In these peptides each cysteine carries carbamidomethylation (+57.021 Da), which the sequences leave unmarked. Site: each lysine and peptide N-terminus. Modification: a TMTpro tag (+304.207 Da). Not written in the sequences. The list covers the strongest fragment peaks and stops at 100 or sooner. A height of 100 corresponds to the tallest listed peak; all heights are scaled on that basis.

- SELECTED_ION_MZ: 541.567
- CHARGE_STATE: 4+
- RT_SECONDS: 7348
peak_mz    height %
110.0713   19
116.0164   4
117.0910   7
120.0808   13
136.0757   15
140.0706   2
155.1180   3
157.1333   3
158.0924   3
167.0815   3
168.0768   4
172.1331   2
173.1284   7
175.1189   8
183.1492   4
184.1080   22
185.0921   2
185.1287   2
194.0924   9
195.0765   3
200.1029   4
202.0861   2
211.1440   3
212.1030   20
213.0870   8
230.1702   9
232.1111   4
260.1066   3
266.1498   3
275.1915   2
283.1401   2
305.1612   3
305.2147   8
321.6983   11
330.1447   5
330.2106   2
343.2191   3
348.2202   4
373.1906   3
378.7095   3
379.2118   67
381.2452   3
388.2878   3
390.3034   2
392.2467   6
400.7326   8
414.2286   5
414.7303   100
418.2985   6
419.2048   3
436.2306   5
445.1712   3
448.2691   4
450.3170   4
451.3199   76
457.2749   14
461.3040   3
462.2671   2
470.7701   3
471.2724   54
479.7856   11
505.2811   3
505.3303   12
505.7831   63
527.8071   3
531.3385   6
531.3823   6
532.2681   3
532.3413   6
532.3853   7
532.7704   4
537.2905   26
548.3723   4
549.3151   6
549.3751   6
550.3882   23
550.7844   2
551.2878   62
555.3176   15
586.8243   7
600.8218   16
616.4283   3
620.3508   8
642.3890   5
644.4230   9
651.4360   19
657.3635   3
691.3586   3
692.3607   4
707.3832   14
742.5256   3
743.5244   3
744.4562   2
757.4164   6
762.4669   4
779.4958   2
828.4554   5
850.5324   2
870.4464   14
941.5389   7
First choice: SLHDALCVLAQTVK
Reliability: confident
Next best: n/a
PTMs: only the fixed ones
Share of listed intensity explained: 52%
Backbone bonds with an ion: 13 of 13
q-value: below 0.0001
Protein: T-complex protein 1 subunit beta (CCT2, P78371)
Order not fixed by the main ion series: none
Ion assignments:
ion	m/z
imm(H)	110.0713
int(AL-CO)	157.1333
int(AL)	185.1287
int(AQ)	200.1029
int(CV-CO)	232.1111
int(CV)	260.1066
intact tag	305.2147
b3²⁺	321.6983
int(LCV)	373.1906
b4²⁺	379.2118
y4-H2O²⁺	381.2452
b1	392.2467
b5²⁺	414.7303
y1	451.3199
b6-H2O²⁺	462.2671
b6²⁺	471.2724
b2	505.3303
y2	550.3882
b7²⁺	551.2878
b8²⁺	600.8218
b3	642.3890
y3	651.4360
b9²⁺	657.3635
b4	757.4164
y4-NH3	762.4669
y4	779.4958
b5	828.4554
y5	850.5324
b6	941.5389

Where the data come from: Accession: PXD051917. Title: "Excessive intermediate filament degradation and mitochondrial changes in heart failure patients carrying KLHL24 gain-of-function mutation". This one is from Homo sapiens. Proteolytic enzyme: trypsin. Precursors were fragmented using HCD; instrument: Orbitrap Exploris 480.